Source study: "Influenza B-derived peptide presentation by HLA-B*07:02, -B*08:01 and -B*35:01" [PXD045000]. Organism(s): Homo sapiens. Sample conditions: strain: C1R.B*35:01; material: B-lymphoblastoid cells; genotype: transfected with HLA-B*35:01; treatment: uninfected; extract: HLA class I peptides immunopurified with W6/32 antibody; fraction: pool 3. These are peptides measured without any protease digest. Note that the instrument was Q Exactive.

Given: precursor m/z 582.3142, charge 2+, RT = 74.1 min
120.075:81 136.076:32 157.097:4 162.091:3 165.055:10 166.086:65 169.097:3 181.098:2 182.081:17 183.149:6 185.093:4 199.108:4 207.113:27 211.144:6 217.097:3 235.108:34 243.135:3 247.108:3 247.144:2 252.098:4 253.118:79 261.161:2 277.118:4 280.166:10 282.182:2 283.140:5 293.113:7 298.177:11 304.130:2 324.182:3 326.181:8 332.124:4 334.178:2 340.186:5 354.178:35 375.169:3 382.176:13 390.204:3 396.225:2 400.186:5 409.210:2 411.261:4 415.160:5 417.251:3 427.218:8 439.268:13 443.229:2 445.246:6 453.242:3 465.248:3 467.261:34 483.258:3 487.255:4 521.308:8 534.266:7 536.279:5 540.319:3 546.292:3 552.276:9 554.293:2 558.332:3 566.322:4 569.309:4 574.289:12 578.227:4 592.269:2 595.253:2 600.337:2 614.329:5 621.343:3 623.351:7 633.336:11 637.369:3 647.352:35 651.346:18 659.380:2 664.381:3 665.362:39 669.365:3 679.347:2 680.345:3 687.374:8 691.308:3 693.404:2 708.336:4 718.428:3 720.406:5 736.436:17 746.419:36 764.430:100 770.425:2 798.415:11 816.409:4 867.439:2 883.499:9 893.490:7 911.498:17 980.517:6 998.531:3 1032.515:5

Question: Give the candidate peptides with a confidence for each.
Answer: LPAGGAPTVFSF (confident, 99%)

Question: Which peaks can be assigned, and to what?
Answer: 764.430 b9, 253.118 y2, 166.086 y1, 665.362 b8, 746.419 b9-18, 647.352 b8-18, 354.178 PAGGA internal, 235.108 y2-18, 467.261 b6, 911.498 b10, 736.436 a9, 439.268 a6, 382.176 y3-18, 298.177 PTV internal, 280.166 PTV-18 internal, 883.499 a10, 893.490 b10-18, 445.246 PTVF internal, 211.144 b2, 980.517 b11-18, 183.149 a2, 1032.515 y11-18, 283.140 PAGG internal, 400.186 y3, 199.108 PT internal, 637.369 a8, 169.097 PA internal, 998.531 b11, 181.098 PT-18 internal, 282.182 b3, 334.178 VFS internal, 396.225 b5, 247.144 VF internal, 679.347 y6-18

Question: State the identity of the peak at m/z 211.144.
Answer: At m/z 211.144: b2, corresponding to the first 2 residues (LP), charge 1+.